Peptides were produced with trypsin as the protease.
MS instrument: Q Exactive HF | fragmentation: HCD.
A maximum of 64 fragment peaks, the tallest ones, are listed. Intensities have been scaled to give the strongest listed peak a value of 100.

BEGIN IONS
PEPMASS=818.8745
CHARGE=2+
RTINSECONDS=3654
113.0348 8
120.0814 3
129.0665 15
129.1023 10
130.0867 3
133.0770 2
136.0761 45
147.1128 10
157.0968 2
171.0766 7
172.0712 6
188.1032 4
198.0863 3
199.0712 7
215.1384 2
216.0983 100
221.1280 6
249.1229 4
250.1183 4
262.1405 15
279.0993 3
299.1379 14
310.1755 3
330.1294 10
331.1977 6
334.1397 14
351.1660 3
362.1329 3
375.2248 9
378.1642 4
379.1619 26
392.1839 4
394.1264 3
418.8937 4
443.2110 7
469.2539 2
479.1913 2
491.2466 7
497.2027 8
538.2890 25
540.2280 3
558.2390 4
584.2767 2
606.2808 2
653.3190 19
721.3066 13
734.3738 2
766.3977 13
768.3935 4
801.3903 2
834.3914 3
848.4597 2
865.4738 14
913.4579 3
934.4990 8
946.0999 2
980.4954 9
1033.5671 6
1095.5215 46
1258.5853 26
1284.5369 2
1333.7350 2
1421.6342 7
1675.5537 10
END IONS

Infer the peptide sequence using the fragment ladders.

The precursor's neutral mass is 1635.734 Da, given m/z 818.8745 and charge 2+.

Here is the y series, read from the C-terminus and starting from water plus a proton (19.018):
y1 147.1128: +128.0950 = K
y2 262.1405: +115.0277 = D
y3 375.2248: +113.0843 = L/I
y4 538.2890: +163.0642 = Y
y5 653.3190: +115.0300 = D
y6 766.3977: +113.0787 = L/I
y7 865.4738: +99.0761 = V
y8 980.4954: +115.0216 = D
y9 1095.5215: +115.0261 = D
y10 1258.5853: +163.0638 = Y
Final y -> MH+: 378.16 = a stretch of undetermined residues

The b-ion series, read from the N-terminus, with a start of 1.007 (one proton):
b2 216.0983: +215.0910 = perhaps N + T, or Q + S (order unknown)
b3 379.1619: +163.0636 = Y

Together the steps give {215.0910}YYDDVLDYLDK, with each open stretch written as its mass. L = Leu or Ile.

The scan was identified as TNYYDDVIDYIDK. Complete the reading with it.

215.0910: TN, 215.091 by calculation
The whole peptide comes to 1635.730 Da, against 1635.734 measured.

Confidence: 99%
Marked peaks:
mz,ion
147.1128,y1
262.1405,y2
375.2248,y3
538.2890,y4
653.3190,y5
766.3977,y6
865.4738,y7
980.4954,y8
1095.5215,y9
1258.5853,y10
216.0983,b2
379.1619,b3
129.1023,y1-H2O
130.0867,y1-NH3
198.0863,b2-H2O
199.0712,b2-NH3
362.1329,b3-NH3
188.1032,a2
351.1660,a3
279.0993,int(YD)
330.1294,int(DDV)
392.1839,int(IDY)
394.1264,int(YDD)
443.2110,int(DDVI)
136.0761,Y immonium